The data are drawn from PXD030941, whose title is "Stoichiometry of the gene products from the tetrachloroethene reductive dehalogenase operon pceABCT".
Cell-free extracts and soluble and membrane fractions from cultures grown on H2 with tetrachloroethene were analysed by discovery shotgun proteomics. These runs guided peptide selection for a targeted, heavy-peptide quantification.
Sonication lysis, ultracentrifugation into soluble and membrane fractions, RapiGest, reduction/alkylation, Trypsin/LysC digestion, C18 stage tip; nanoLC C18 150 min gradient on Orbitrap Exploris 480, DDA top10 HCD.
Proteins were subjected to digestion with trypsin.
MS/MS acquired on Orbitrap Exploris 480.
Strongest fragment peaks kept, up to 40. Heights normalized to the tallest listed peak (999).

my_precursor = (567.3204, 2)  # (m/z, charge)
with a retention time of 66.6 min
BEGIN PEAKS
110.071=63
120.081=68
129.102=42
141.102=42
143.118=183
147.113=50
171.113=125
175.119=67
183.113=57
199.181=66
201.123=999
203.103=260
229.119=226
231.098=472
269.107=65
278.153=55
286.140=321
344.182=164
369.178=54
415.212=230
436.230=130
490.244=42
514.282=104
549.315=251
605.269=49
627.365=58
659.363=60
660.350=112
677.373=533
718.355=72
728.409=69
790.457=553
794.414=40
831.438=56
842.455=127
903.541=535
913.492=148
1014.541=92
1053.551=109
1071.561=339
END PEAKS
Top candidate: TELLQIFNR
Match probability: 99%
Chemical formula: C51H84N14O15
Calculated monoisotopic mass: 1132.6241 Da
Mass error: +1.9 ppm
Share of listed intensity explained: 44%
Backbone bonds with an ion: 6 of 8
Precursor neutral mass: 1132.626 Da
Assignments:
120.081: Imm-F
175.119: y1
203.103: a2
231.098: b2
344.182: b3
436.230: y3
549.315: y4
660.350: y5-NH3
677.373: y5
790.457: y6
903.541: y7
Likely co-fragmented peptide: MGLLLDMSPR/2 at m/z 566.80, with y4 490.244, y5 605.269, y6 718.355, y7 831.438